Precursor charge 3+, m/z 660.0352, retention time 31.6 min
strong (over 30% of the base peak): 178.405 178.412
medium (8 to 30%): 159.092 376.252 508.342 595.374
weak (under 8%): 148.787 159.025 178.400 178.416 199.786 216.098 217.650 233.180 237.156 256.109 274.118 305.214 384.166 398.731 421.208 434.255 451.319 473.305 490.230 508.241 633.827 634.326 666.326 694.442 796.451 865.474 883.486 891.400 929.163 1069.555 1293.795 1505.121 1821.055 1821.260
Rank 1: (tmtpro)-APPPESWNTVSGK(tmtpro), 99%
Elemental formula: C77[13C]14H142N18[15N]4O26; Calculated monoisotopic mass: 1977.0817 Da; Explained intensity: 33%; From protein: OTU domain-containing protein 4 (OTUD4, Q01804); Organism: Homo sapiens; Neutral mass: 1977.084 Da; Stretches of unproven order: P3-E5, N8-T9
Matched peaks: b1 376.25, y3 595.37, y2 508.34, imm. W 159.09, b6 883.49, y4 694.44, internal-PPPE 421.21, b2 473.31, y1 451.32, b5 796.45, internal-PPPES 508.24, b6-H2O 865.47, cleaved tag 305.21, b7 1069.56, y1-NH3++ 217.65

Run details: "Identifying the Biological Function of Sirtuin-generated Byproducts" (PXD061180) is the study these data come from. Sample organism: Homo sapiens. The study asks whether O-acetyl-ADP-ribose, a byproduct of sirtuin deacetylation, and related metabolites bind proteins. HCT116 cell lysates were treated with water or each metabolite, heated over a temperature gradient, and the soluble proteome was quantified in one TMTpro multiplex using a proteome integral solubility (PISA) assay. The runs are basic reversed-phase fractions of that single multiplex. Sample conditions: strain: HCT116; material: cell lysate; extract: soluble fraction after 48-58 °C heat gradient; multiplexed treatments: water control, O-acetyl-ADP-ribose, ADP-ribose, nicotinamide, NAD, AMP (1 mM each). Proteins were cut into peptides with trypsin. The fragmentation method was HCD, and the measurements were made on Orbitrap Fusion Lumos.